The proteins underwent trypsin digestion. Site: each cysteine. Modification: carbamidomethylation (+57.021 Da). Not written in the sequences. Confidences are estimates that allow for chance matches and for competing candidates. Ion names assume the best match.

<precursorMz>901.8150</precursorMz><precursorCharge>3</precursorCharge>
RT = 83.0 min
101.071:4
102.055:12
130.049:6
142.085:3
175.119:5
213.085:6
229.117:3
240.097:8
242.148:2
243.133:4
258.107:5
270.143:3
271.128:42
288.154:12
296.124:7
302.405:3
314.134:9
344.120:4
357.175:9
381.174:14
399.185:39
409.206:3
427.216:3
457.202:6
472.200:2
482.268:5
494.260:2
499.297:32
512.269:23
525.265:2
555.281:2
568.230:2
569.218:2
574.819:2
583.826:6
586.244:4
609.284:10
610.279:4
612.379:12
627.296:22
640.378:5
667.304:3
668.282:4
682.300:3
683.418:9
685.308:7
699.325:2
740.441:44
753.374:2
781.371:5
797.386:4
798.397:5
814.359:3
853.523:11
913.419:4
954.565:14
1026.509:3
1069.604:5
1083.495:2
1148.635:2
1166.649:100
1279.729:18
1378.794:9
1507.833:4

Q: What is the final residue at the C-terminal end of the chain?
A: The residue is arginine (R).

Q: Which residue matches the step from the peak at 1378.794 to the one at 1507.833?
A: Measured gap 129.039 versus residue mass 129.043: a match to glutamate (E).

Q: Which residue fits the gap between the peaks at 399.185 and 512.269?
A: The residue matching the gap of 113.084 is leucine or isoleucine (L/I), residue mass 113.084.

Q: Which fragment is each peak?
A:
immonium Q: 101.07
immonium E: 102.06
b1: 142.09
y1: 175.12
internal PD: 213.09
internal LD: 229.12
internal EQ-18: 240.10
internal QL: 242.15
a2: 243.13
internal EQ: 258.11
b2: 271.13
internal PDT-18: 296.12
internal PDT: 314.13
internal GGND: 344.12
internal QLD: 357.18
b3-18: 381.17
b3: 399.19
internal LPDT: 427.22
internal NDLE: 472.20
y4-17: 482.27
b4-18: 494.26
y4: 499.30
b4: 512.27
internal PDTLGA: 555.28
y11-18(2+): 574.82
y11(2+): 583.83
b5-18: 609.28
b5-18 M+1: 610.28
y5: 612.38
b5: 627.30
y12(2+): 640.38
y6: 683.42
y7: 740.44
y8: 853.52
y9: 954.57
y10: 1069.60
b10: 1083.50
y11-18: 1148.64
y11: 1166.65
y12: 1279.73
y13: 1378.79
y14: 1507.83

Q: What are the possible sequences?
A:
1. (fo)-LEQLDLGGNDLEVLPDTLGALPNLR (0.85)

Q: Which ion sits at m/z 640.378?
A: That's y12(2+) at m/z 640.378, in other words the last 12 residues (LPDTLGALPNLR), charge 2+.

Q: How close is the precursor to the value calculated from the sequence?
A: The expected m/z is 901.8115, making the error +3.9 ppm.